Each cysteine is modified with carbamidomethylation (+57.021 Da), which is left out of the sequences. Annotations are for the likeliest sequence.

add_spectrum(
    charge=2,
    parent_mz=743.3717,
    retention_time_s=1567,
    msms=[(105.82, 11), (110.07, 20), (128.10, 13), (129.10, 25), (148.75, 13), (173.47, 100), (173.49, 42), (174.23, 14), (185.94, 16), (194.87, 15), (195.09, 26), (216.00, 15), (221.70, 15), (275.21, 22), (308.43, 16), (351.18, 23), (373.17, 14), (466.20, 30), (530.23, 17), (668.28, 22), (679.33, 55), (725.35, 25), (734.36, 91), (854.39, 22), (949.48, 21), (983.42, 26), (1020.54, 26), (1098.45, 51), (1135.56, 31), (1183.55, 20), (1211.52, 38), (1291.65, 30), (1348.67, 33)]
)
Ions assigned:
| m/z | ion |
|---|---|
| 275.21 | y2 +KK |
| 949.48 | y8 |
| 1020.54 | y9 +A |
| 1135.56 | y10 +D |
| 1291.65 | y12 +GV |
| 1348.67 | y13 +G |
| 195.09 | b2 +HG |
| 351.18 | b4 +GV |
| 466.20 | b5 +D |
| 668.28 | b7 +AM |
| 854.39 | b9 +SV |
| 983.42 | b10 +E |
| 1098.45 | b11 +D |
| 1211.52 | b12 +L |
| 129.10 | y1-H2O |
| 734.36 | p-H2O^2 |
| 110.07 | immonium H |
Leading candidate: HGGVDAMSVEDLKK [firm]
Precursor mass error: -0.3 ppm
Backbone bonds with an ion: 10 of 13
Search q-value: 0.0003
Taxon: Schizosaccharomyces japonicus
Observed mass: 1484.729 Da
Order taken from the database: G3-V4, S8-V9

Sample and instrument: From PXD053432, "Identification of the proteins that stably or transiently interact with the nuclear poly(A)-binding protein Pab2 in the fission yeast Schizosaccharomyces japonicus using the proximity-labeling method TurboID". Source organism: Schizosaccharomyces japonicus. The sample: material: vegetative cells; genotype: Pab2-TurboID fusion; treatment: bait: Pab2-TurboID proximity labeling; extract: streptavidin enrichment of biotinylated proteins. Proteins were proteolysed with trypsin. Instrument used: Orbitrap Fusion. Fragmentation used: HCD.